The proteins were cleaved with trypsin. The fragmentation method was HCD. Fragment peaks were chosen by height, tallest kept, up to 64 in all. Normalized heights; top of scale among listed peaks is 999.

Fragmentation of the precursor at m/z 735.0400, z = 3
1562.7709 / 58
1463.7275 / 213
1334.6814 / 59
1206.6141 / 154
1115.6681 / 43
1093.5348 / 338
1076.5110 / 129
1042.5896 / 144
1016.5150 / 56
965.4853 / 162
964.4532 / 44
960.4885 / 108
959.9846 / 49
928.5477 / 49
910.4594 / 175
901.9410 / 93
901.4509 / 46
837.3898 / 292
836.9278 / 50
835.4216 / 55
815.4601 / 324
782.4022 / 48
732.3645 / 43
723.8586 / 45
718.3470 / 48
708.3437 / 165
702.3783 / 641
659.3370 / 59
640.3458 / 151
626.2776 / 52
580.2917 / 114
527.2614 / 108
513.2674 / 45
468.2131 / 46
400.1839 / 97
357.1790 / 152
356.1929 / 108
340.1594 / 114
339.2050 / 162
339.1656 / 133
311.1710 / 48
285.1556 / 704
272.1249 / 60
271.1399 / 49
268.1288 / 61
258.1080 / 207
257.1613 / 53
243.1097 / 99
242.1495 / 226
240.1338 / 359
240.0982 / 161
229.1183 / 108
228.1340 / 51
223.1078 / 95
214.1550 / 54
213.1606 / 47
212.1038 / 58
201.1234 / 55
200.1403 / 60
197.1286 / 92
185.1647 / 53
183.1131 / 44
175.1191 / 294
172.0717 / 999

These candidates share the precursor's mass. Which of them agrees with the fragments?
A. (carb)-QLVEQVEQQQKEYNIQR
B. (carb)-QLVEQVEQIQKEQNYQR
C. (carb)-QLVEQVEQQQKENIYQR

Choice B, (carb)-QLVEQVEQIQKEQNYQR. Matching b and y ions: 12 for A, 16 for B and 12 for C.

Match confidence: very strong, 99%
Interpreted peaks:
172.0717 b(1)
285.1556 b(2)
1093.5348 y(8)
175.1191 y(1)
837.3898 y(6)
242.1495 internal-QI
1463.7275 y(11)
258.1080 internal-EQ
910.4594 y(14)++
708.3437 y(5)
965.4853 y(7)
240.0982 internal-EQ-H2O
1206.6141 y(9)
357.1790 internal-VEQ
339.1656 internal-VEQ-H2O
1076.5110 y(8)-NH3
580.2917 y(4)
960.4885 y(15)++ isotope
229.1183 internal-VE
243.1097 internal-QN
901.9410 y(14)-NH3++
268.1288 b(2)-NH3
200.1403 internal-QV-CO
659.3370 y(10)-NH3++
1334.6814 y(10)
1016.5150 y(16)++
201.1234 internal-VE-CO
214.1550 internal-QI-CO
185.1647 internal-LV-CO
257.1613 a(2)
228.1340 internal-QV
836.9278 y(13)-H2O++
959.9846 y(15)++
213.1606 internal-LV
901.4509 y(14)-H2O++
513.2674 b(4)
723.8586 y(11)-NH3++
732.3645 y(11)++